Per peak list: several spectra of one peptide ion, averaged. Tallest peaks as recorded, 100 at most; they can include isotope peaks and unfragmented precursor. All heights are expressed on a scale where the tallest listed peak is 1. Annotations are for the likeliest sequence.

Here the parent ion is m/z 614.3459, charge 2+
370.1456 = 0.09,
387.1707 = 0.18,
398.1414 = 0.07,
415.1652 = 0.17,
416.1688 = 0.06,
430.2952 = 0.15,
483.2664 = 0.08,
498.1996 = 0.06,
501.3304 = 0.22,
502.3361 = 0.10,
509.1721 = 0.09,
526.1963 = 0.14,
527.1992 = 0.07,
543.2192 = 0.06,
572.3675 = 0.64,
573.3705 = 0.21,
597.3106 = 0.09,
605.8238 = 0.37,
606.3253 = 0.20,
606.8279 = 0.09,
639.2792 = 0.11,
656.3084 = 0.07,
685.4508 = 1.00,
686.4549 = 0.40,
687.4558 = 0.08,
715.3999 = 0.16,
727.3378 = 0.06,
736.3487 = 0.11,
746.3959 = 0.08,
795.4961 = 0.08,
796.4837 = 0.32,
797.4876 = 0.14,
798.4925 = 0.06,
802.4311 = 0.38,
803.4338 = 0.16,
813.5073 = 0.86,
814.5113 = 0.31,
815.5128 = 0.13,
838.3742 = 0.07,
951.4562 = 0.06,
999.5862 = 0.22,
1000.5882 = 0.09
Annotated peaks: 387.1707 is a4, 398.1414 is b4-17, 415.1652 is b4, 416.1688 is b4 13C, 430.2952 is y4, 501.3304 is y5, 502.3361 is y5 13C, 526.1963 is b5-17, 527.1992 is b5-17 13C, 543.2192 is b5, 572.3675 is y6, 573.3705 is y6 13C, 605.8238 is prec-17^2, 606.3253 is prec-17^2 13C, 606.8279 is prec-17^2 13C2, 639.2792 is b6-17, 656.3084 is b6, 685.4508 is y7, 686.4549 is y7 13C, 687.4558 is y7 13C2, 727.3378 is b7, 796.4837 is y8-17, 797.4876 is y8-17 13C, 798.4925 is y8-17 13C2, 813.5073 is y8, 814.5113 is y8 13C, 815.5128 is y8 13C2, 838.3742 is b9-17, 951.4562 is b10-17, 999.5862 is y9, 1000.5882 is y9 13C
Candidate: GGNWQLAAGLLK
Match confidence: almost certain, 99%
Next best: -
Mods: none; Elemental formula: C56H90N16O15; Monoisotopic mass: 1226.6772 Da; Matched intensity: 83%; Residues whose order the peaks leave open: G1-N3, G9-K12

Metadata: The sample derives from Zea mays. Spectra were acquired by CID fragmentation.